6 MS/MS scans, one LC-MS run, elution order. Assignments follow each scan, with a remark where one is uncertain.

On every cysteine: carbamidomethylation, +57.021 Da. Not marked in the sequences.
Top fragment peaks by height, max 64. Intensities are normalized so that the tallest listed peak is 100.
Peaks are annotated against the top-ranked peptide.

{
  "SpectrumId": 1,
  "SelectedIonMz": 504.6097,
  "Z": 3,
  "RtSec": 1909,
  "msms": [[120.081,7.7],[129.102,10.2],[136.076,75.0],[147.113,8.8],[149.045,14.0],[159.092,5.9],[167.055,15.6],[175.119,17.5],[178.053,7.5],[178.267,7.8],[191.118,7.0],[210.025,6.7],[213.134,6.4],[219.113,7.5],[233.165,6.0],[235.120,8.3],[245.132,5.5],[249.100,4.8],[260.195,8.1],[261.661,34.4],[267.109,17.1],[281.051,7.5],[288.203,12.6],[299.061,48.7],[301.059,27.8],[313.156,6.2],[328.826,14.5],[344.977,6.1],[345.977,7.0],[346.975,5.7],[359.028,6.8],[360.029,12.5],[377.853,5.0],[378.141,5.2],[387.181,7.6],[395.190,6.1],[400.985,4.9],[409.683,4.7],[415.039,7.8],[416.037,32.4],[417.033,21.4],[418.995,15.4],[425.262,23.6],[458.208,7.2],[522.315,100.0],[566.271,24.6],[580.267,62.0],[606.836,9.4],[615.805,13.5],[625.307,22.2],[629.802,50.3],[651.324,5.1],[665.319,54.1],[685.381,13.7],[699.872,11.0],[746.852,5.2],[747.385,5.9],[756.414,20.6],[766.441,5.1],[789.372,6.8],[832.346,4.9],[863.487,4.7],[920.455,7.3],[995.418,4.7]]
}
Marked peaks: 175.119 [y1]; 213.134 [y3++]; 261.661 [b5-H2O++]; 288.203 [y2]; 425.262 [y3]; 522.315 [b5-H2O]; 685.381 [y11++]; 756.414 [b7]
Peptide call: AAQIRSQ(+0.98)VMTHLR
Chance of being right: 15%
Also possible: AAQ(+0.98)IRSQVMTHLR (prob. 10%); another sequence or form (prob. 75%)

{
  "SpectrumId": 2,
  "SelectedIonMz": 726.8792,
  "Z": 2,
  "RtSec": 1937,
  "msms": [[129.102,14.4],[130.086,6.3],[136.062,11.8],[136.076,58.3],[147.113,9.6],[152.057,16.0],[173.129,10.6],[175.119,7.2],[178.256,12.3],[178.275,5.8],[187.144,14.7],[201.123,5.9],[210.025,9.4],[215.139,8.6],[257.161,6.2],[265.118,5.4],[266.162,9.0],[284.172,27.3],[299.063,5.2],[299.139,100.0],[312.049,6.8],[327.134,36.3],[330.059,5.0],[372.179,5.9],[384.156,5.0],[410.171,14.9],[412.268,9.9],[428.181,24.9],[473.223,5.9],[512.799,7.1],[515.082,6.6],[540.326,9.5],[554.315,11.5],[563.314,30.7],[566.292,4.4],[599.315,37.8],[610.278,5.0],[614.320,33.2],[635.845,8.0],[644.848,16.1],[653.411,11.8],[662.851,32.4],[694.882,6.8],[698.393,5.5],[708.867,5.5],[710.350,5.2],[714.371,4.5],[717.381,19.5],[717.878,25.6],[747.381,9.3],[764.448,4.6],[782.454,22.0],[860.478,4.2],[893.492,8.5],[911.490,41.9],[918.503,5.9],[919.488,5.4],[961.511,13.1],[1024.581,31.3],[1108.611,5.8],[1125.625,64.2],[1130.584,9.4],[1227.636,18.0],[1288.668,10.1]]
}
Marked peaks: 129.102 [y1-H2O]; 130.086 [y1-NH3]; 136.076 [imm(Y)]; 147.113 [y1]; 187.144 [int(TL-CO)]; 215.139 [int(TL)]; 257.161 [int(QK)]; 265.118 [int(YT)]; 266.162 [y2-H2O]; 284.172 [y2]; 299.139 [a2]; 327.134 [b2]; 372.179 [int(LEE)]; 410.171 [b3-H2O]; 412.268 [y3]; 428.181 [b3]; 473.223 [int(TLEE)]; 512.799 [y8++]; 540.326 [y4]; 554.315 [y9-H2O++]; 563.314 [y9++]; 635.845 [y10-H2O++]; 644.848 [y10++]; 653.411 [y5]; 717.381 [parent-H2O++]; 717.878 [parent-NH3++]; 764.448 [y6-H2O]; 782.454 [y6]; 893.492 [y7-H2O]; 911.490 [y7]; 1024.581 [y8]; 1108.611 [y9-NH3]; 1125.625 [y9]
Peptide call: YYTLEEIQKHK with an M+1 precursor
Chance of being right: 99%
Elemental formula: C67H102N16O20
Explained intensity: 68%
Backbone bonds with an ion: 10 of 10
Species: Mus musculus

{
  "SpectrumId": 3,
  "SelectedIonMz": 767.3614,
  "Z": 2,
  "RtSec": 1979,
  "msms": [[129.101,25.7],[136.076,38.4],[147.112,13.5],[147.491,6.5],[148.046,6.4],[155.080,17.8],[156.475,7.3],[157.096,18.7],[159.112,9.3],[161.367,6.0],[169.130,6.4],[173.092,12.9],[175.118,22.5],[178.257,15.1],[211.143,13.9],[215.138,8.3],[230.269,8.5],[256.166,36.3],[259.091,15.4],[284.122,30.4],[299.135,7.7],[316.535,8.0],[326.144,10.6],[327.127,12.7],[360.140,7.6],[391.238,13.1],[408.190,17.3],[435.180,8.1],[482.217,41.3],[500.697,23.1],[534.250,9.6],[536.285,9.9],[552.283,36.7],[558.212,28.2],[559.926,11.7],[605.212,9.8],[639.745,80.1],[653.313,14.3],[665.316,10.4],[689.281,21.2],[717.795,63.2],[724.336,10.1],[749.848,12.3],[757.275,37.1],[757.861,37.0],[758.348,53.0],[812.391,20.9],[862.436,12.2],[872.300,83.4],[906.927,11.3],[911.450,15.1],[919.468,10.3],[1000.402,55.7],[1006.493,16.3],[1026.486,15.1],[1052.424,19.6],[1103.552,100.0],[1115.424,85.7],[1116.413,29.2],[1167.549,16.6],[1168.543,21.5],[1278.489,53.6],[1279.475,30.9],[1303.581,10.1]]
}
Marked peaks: 129.101 [y1-H2O]; 136.076 [imm(Y)]; 147.112 [y1]; 326.144 [b3-H2O]; 327.127 [b3-NH3]; 408.190 [y3]; 536.285 [y4]; 605.212 [b5-NH3]; 665.316 [y5]; 757.861 [parent-H2O++]; 758.348 [parent-NH3++]; 812.391 [y6]; 911.450 [y7]; 1026.486 [y8]; 1303.581 [y10]
Peptide call: QTNYDVFEKTCK with an M+1 precursor
Chance of being right: 90%
Also possible: ATEEPSGTGSDELIK (prob. 5%)
Elemental formula: C66H101N17O23S
Explained intensity: 20%
Backbone bonds with an ion: 8 of 11
Species: Mus musculus

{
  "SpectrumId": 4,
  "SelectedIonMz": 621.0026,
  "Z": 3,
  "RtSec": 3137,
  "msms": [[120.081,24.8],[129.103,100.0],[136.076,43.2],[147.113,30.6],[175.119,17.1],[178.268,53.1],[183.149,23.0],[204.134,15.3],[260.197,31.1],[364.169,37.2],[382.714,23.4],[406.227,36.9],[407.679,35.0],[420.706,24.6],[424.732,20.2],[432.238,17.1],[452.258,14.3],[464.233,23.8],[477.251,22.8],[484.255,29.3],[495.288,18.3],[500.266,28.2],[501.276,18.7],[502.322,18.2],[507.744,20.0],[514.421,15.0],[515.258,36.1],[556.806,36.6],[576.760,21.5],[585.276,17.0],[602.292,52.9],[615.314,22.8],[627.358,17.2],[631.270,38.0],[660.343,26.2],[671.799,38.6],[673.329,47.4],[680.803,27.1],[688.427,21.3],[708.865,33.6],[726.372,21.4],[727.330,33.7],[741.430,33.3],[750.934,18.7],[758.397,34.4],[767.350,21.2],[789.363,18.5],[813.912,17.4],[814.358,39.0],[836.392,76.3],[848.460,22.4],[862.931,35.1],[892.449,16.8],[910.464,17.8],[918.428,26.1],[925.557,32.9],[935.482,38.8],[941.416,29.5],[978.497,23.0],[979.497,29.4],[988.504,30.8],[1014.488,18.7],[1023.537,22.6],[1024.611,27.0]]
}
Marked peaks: 136.076 [imm(Y)]; 175.119 [y1]; 515.258 [y4]; 602.292 [y5]; 673.329 [y6]; 741.430 [b7]; 836.392 [y7]; 918.428 [y8-NH3]; 925.557 [b9]; 1024.611 [b10]
Peptide call: NKLLSQGLAVYASPENR with an M+1 precursor
Chance of being right: 90%
Elemental formula: C81H134N24O26
Explained intensity: 21%
Backbone bonds with an ion: 7 of 16
Species: Mus musculus

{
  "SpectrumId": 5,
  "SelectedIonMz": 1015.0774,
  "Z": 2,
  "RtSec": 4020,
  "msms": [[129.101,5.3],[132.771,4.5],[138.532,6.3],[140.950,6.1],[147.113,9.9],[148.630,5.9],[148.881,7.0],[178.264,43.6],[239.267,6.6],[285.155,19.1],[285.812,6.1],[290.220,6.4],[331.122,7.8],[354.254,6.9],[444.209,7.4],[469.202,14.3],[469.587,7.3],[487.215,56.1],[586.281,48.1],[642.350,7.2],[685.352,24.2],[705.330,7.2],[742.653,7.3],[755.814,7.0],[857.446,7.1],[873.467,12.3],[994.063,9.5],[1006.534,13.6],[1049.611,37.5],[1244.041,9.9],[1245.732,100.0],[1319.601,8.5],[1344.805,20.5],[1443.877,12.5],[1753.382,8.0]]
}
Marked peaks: 129.101 [a1]; 147.113 [y1]; 285.155 [b2]; 331.122 [int(QSD)]; 469.202 [b4-H2O]; 487.215 [b4]; 586.281 [b5]; 685.352 [b6]; 1049.611 [y9]; 1245.732 [y11]; 1344.805 [y12]; 1443.877 [y13]
Peptide call: (+43.01)-LQSDVVVPVPQSHQVLIK
Chance of being right: 40%
Also possible: another sequence or form (prob. 60%)

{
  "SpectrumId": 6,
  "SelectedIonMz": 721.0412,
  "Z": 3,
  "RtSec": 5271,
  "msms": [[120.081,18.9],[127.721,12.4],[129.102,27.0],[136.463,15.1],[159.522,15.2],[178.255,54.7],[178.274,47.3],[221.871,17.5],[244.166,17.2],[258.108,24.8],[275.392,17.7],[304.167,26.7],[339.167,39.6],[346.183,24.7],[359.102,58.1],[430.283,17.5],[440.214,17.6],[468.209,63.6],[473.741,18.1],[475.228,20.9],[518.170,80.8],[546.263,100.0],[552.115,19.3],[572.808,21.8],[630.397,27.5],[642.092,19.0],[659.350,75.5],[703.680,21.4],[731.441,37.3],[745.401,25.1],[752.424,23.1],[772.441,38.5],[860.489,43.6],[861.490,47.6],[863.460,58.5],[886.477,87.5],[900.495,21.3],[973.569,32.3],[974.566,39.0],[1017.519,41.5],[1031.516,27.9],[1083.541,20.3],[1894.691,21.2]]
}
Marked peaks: 120.081 [imm(F)]; 346.183 [y3]; 475.228 [y4]; 546.263 [y5]; 572.808 [b10++]; 659.350 [y6]; 745.401 [b6]; 772.441 [y7]; 886.477 [y8]; 1017.519 [y9]; 1031.516 [b9]
Peptide call: (+43.01)-EKFSPLTANLMNLLAENGR
Chance of being right: 35%
Also possible: EK(+43.01)FSPLTANLMNLLAENGR (prob. 25%); another sequence or form (prob. 40%)

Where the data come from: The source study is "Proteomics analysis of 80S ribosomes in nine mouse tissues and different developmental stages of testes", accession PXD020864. The sample material stems from Mus musculus. 80S monosomes isolated; proteins extracted in urea buffer, trypsin digested, desalted on tC18 Sep-Pak; nanoLC (Easy-nLC 1200, PepMap C18 trap and 25 cm analytical column) coupled to Orbitrap Fusion Lumos. Experimental condition: material: kidney; time: adult; extract: 80S ribosome (monosome) proteins. Proteins were cut into peptides with trypsin. Precursors were fragmented using HCD; instrument: Orbitrap Fusion Lumos.